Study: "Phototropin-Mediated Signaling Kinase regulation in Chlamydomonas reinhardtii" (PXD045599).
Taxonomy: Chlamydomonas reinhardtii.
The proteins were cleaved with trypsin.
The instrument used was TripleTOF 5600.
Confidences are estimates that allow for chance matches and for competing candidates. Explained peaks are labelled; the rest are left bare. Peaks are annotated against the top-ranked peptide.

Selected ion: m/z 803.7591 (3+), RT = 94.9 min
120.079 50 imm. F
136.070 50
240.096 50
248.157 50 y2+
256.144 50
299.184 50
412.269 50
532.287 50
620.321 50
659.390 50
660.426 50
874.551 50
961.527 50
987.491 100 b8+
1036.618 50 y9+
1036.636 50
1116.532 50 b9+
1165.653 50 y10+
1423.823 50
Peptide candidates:
1. KEEPWFGIEQEYTLLNAITK, probable, 90%
Elemental formula: C112H169N25O34
Precursor mass error: +12.1 ppm
Backbone bonds with an ion: 5 of 19
Order taken from the database: K1-I8, Y12-I18, T19-K20